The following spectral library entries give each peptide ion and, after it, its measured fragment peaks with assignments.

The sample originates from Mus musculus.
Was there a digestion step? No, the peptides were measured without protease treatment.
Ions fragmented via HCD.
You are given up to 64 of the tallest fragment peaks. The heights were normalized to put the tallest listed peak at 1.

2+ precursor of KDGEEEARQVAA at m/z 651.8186
101.071 0.09 Imm-Q
101.108 0.08 a1
102.055 0.15 Imm-E
110.072 0.12
116.071 0.11
129.102 1.00
130.050 0.08
136.076 0.08
142.027 0.10
143.118 0.07
145.061 0.11
147.077 0.08
148.060 0.07
154.123 0.07
159.065 0.07
161.092 0.12 y2
166.053 0.30
169.086 0.09
169.134 0.06
171.065 0.07
173.129 0.07
177.033 0.08
184.073 0.10
189.087 0.07
197.081 0.08
199.097 0.07
201.123 0.07
213.087 0.12
213.123 0.11
215.139 0.41
216.063 0.07
225.043 0.07
226.119 0.18 b2-18
227.103 0.08 b2-17
229.118 0.07
239.096 0.11
244.093 0.07
244.129 0.21 b2
277.086 0.07
308.091 0.08
310.176 0.17
355.070 0.21
359.029 0.34
429.089 0.11
430.193 0.07 b4
460.215 0.13
506.817 0.09
513.727 0.07 b9-17^2
522.242 0.15 b9^2
542.596 0.07
557.778 0.21
571.776 0.31 b10^2
598.782 0.09 b11-17^2
607.294 0.43 b11^2
615.358 0.14 y6
616.300 0.07
642.815 0.14 prec-18^2
643.306 0.23 prec-17^2
704.322 0.06
744.400 0.10 y7
807.876 0.09
873.441 0.19 y8
1059.507 0.36 y10
1174.534 0.53 y11
Assignment confidence: secure, 99%

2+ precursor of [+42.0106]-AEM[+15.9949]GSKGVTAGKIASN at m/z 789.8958
102.056 0.12 Imm-E
110.072 0.07
114.055 0.08 b1
115.076 0.08
116.071 0.07
128.082 0.08
129.103 0.71
133.061 0.21 y1
136.076 0.07
147.077 0.08
169.086 0.06
186.124 0.32 int KG
213.124 0.09
215.139 0.07
217.082 0.12
220.093 0.25 y2
227.103 0.07
243.098 0.20 b2
245.077 0.11
257.161 0.08 int AGK
277.085 0.16 int EM[+15.9949]
277.652 0.19
291.130 0.12 y3
360.140 0.17
370.245 0.08 int AGKI
390.133 0.16 b3
404.214 0.11 y4
408.680 0.31
447.155 0.10 b4
457.277 0.09
534.187 0.09 b5
554.297 0.11
572.284 0.06
589.331 0.14 y6
602.221 0.08
603.828 0.07
612.833 0.12
623.807 0.10
630.835 0.09
635.827 0.18 b13-18^2
644.832 0.42 b13^2
648.352 0.13
654.303 0.10
660.368 0.10 y7
666.354 0.10
668.848 0.11 y14^2
680.351 0.26 b14^2
723.867 0.11 b15^2
732.873 0.06
733.370 0.08 y15^2
748.890 0.08
749.382 0.11
757.894 1.00 prec-64^2
761.415 0.16 y8
780.888 0.18 prec-18^2
781.382 0.40 prec-17^2
818.372 0.20 b8
917.505 0.19 y10
919.419 0.07 b9
990.456 0.13 b10
1047.478 0.13 b11
1064.505 0.12
1175.573 0.17 b12
1189.655 0.06 y13
Assignment confidence: secure, 99%

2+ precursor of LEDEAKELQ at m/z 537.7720
101.060 0.04
101.071 0.04 Imm-Q
102.055 0.16 Imm-E
109.065 0.04
110.072 0.08
115.076 0.15
116.071 0.05
120.081 0.06
129.102 0.39
130.050 0.20 y1-17
133.061 0.04
136.076 0.08
147.077 0.41 y1
167.056 0.11
169.086 0.12
181.061 0.04
184.073 0.05
185.117 0.04
195.138 0.05
197.129 0.07
200.139 0.12 int AK
213.123 0.27
215.139 1.00 a2
217.082 0.13 int ED-28
217.155 0.08
227.066 0.05 int ED-18
227.128 0.11
241.144 0.04
243.134 0.48 b2
245.077 0.15 int ED
260.161 0.06 y2
277.165 0.06
277.652 0.20
299.062 0.24
300.061 0.13
301.058 0.07
310.176 0.06
316.114 0.05 int DEA
329.182 0.04 int EAK
358.151 0.05
358.161 0.09 b3
371.229 0.05 int KEL
408.680 0.04
415.037 0.04
416.037 0.08
417.033 0.05
442.266 0.05 int AKEL
444.209 0.06 int DEAK
517.299 0.12 y4
555.241 0.06
571.309 0.04 y5-17
572.283 0.03
573.252 0.17
588.335 0.16 y5
602.220 0.05
686.336 0.19 b6
702.295 0.05
717.378 0.09 y6
797.367 0.06 b7-18
815.377 0.14 b7
832.405 0.45 y7
928.463 0.05 b8
943.436 0.05 y8-18
961.448 0.14 y8
Assignment confidence: secure, 99%

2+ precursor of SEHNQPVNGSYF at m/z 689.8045
110.072 0.08 Imm-H
116.071 0.04
120.081 0.25 Imm-F
129.103 0.22
130.050 0.12
136.062 0.06
136.076 1.00 Imm-Y
145.061 0.13 int GS
147.077 0.07
162.022 0.06
166.087 0.21 y1
169.134 0.10 int PV-28
172.072 0.05 int NG
173.092 0.05
177.033 0.06
179.049 0.26
184.074 0.05
184.170 0.10
189.033 0.15
197.129 0.08 int PV
199.072 0.06 b2-18
201.124 0.05
211.144 0.04
213.124 0.06
216.098 0.08
217.082 0.04 b2
223.108 0.09 int SY-28
227.067 0.05
229.119 0.05
231.098 0.05
233.060 0.05
241.093 0.12
242.150 0.07
245.077 0.05
247.075 0.07
251.103 0.06 int SY
256.130 0.07
275.070 0.36
290.114 0.06
308.092 0.23
311.172 0.06 int PVN
325.187 0.04 int QPV
327.167 0.22
329.150 0.31 y2
331.125 0.05
347.152 0.05 b6^2
348.071 0.05
350.102 0.16
354.141 0.05 b3
380.168 0.05 int HNQ
410.277 0.04
422.102 0.04
426.235 0.13
429.126 0.08
468.185 0.08 b4
485.211 0.08
516.729 0.06 b10-18^2
596.243 0.35 b5
783.368 0.04 y7
792.365 0.13 b7
835.406 0.05
906.407 0.05 b8
1032.451 0.13 b10-18
1050.463 0.09 b10
Assignment confidence: secure, 99%

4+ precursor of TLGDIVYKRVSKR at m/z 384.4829
101.072 0.05
107.086 0.05
109.065 0.05
109.102 0.06
113.060 0.06
115.076 0.06
117.091 0.09
121.102 0.05
123.081 0.13
123.117 0.05
125.096 0.05
127.051 0.12
129.103 0.10
133.086 0.09
136.076 0.05 Imm-Y
137.096 0.06
139.076 0.07
141.091 0.05
142.123 0.05
143.118 0.10
145.061 0.05 int GD-28
153.091 0.06
155.107 0.05
165.091 0.04
169.086 0.07
169.134 0.06
173.056 0.06 int GD
175.119 0.24 y1
175.133 0.08
179.107 0.07
183.102 0.04
185.165 0.08
187.144 1.00 a2
193.123 0.05
195.102 0.05
197.118 0.04
201.124 0.09
209.118 0.04
215.139 0.09 b2
233.175 0.05
234.178 0.06
286.140 0.15 int LGD
329.175 0.04
331.191 0.09
347.186 0.09
347.222 0.04
349.165 0.07
349.201 0.13
365.196 0.08
365.233 0.04
367.176 0.05
367.212 0.06
367.269 0.11
387.259 0.09 y6^2
421.923 0.05 y10^3
440.930 0.28 y11^3
460.277 0.06 y7-17^2
468.791 0.65 y7^2
478.625 0.04 y12^3
509.811 0.05 y8-17^2
518.326 0.78 y8^2
574.867 0.32 y9^2
632.381 0.10 y10^2
660.892 0.26 y11^2
Assignment confidence: secure, 99%